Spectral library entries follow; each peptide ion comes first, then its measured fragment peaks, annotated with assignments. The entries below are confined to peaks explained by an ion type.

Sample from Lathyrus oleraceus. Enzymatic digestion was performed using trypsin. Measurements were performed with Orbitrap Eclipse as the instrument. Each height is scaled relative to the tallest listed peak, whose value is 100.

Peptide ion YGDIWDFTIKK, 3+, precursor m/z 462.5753
{120.081, 26} "F immonium"
{129.102, 24} "y1-H2O"
{130.086, 5} "y1-NH3"
{136.076, 100} "Y immonium"
{147.113, 8} "y1"
{159.092, 34} "W immonium"
{193.097, 4} "a2"
{221.092, 6} "b2"
{242.187, 6} "int. IK"
{257.198, 4} "y2-H2O"
{275.208, 18} "y2"
{302.114, 5} "int. WD"
{336.120, 22} "b3"
{346.140, 5} "int. DFT-H2O"
{364.151, 5} "int. DFT"
{388.293, 9} "y3"
{415.199, 3} "int. DIW"
{460.749, 5} "y7-NH3++"
{469.263, 5} "y7++"
{472.223, 3} "int. GDIW"
{489.340, 16} "y4"
{525.804, 5} "y8++"
{550.232, 4} "int. WDFT"
{611.828, 6} "y10++"
{636.409, 18} "y5"
{733.429, 3} "y6-H2O"
{750.312, 3} "b6"
{751.435, 30} "y6"
{919.506, 4} "y7-H2O"
{937.514, 35} "y7"
Conf.: secure

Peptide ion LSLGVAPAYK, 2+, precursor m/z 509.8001
{84.081, 8} "K-NH3 immonium"
{86.096, 85} "L/I immonium"
{129.102, 17} "y1-H2O"
{130.086, 4} "y1-NH3"
{136.076, 7} "Y immonium"
{141.102, 3} "int. AP-CO"
{143.118, 3} "int. LG-CO"
{147.113, 8} "y1"
{169.097, 5} "int. AP"
{171.113, 6} "int. LG"
{173.128, 46} "a2"
{183.113, 6} "b2-H2O"
{201.123, 28} "b2"
{240.134, 6} "int. APA"
{258.145, 7} "int. SLG"
{296.197, 10} "b3-H2O"
{310.177, 17} "y2"
{332.161, 9} "int. PAY"
{339.203, 4} "int. VAPA"
{381.215, 3} "y3"
{403.198, 4} "int. APAY"
{478.267, 85} "y4"
{549.304, 47} "y5"
{648.371, 18} "y6"
{705.393, 100} "y7"
{818.477, 43} "y8"
{887.495, 3} "y9-H2O"
{905.508, 28} "y9"
Conf.: secure

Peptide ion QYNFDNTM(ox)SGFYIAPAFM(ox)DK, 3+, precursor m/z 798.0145
{120.080, 52} "F immonium"
{129.101, 12} "y1-H2O"
{130.086, 5} "y1-NH3"
{136.075, 59} "Y immonium"
{141.102, 4} "int. AP-CO"
{147.112, 8} "y1"
{169.097, 6} "int. AP"
{249.159, 16} "int. YI-CO"
{264.134, 9} "a2"
{277.155, 9} "int. YI"
{292.129, 9} "b2"
{316.164, 6} "int. PAF"
{345.177, 7} "y3-CH4SO"
{362.671, 19} "y6++"
{389.146, 11} "b3-NH3"
{409.176, 9} "y3"
{463.202, 4} "int. PAFM(ox)"
{492.244, 7} "y4-CH4SO"
{556.243, 13} "y4"
{578.227, 10} "int. PAFM(ox)D"
{627.281, 11} "y5"
{650.259, 5} "b5-H2O"
{660.336, 46} "y6-CH4SO"
{724.334, 100} "y6"
{731.373, 29} "y7-CH4SO"
{782.307, 5} "b6"
{795.371, 64} "y7"
{844.453, 13} "y8-CH4SO"
{865.341, 8} "b7-H2O"
{908.453, 30} "y8"
{1013.360, 4} "b8-NH3"
{1071.515, 13} "y9"
{1174.448, 13} "b10"
{1304.490, 12} "b11-NH3"
{1321.520, 9} "b11"
Conf.: secure

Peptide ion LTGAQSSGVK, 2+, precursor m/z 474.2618
{84.044, 11} "Q-NH3 immonium"
{84.080, 17} "K-NH3 immonium"
{86.096, 54} "L/I immonium"
{101.071, 8} "Q immonium"
{129.066, 3} "int. GA"
{129.102, 24} "y1-H2O"
{130.086, 11} "y1-NH3"
{131.081, 4} "int. TG-CO"
{141.066, 5} "int. TG-H2O"
{147.113, 15} "y1"
{159.076, 10} "int. TG"
{187.144, 38} "a2"
{197.129, 6} "b2-H2O"
{215.139, 21} "b2"
{254.150, 11} "b3-H2O"
{303.166, 4} "y6++"
{303.202, 5} "y3"
{390.236, 8} "y4"
{417.720, 6} "y9++"
{465.255, 26} "p-H2O++"
{465.747, 4} "p-NH3++"
{477.268, 17} "y5"
{588.299, 6} "y6-NH3"
{605.326, 13} "y6"
{676.363, 11} "y7"
{715.370, 3} "y8-H2O"
{733.385, 100} "y8"
{834.432, 39} "y9"
Conf.: secure